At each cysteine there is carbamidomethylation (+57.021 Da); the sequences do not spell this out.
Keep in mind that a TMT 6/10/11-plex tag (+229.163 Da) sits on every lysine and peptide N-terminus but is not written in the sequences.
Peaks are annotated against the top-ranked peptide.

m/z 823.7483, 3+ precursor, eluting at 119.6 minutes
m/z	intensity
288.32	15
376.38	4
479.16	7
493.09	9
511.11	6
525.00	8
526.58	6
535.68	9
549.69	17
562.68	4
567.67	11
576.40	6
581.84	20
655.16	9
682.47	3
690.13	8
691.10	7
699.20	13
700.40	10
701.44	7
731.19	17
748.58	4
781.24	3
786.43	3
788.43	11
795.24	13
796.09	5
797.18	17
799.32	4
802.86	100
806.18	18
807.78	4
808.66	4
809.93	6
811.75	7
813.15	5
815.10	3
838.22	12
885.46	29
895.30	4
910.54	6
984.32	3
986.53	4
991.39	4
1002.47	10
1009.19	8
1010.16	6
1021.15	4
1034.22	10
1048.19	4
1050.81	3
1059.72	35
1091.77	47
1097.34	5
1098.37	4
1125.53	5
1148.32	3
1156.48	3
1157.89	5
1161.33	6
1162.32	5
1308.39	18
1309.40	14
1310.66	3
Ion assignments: 288.32 y2 +IR, 795.24 y6, 562.68 y9^2 +DVD, 1308.39 y11 +PS, 655.16 y11^2, 731.19 b11^2, 838.22 b13^2 +VD, 1034.22 b16^2 +NYD, 991.39 y8-H2O, 1091.77 y18^2 or b17^2, 796.09 y6 M+1, 1309.40 y11 M+1
Top candidate: GRPITM[+15.9949]FIPSDVDNYDDIR, 0.99
Elemental formula: C105[13C]4H170N27[15N]O35S
Theoretical neutral mass: 2468.2209 Da
Bonds covered: 6 of 18
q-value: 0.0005
Organism: Homo sapiens
Measured neutral mass: 2468.223 Da
Order not fixed by the main ion series: G1-I8, P9-S10, V12-D13, N14-D16, I18-R19

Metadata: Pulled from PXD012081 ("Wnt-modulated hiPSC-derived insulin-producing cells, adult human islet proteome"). Source organism: Homo sapiens. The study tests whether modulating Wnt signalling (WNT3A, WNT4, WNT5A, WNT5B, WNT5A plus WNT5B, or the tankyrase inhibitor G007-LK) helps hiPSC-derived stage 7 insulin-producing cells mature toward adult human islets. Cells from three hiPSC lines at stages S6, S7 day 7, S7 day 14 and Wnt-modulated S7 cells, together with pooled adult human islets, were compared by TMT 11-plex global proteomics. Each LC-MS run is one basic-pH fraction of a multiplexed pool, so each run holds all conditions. The sample was digested using trypsin. For these measurements the instrument was Orbitrap Fusion and fragmentation was done by CID. The fragment scans are low resolution (about ±0.5 m/z).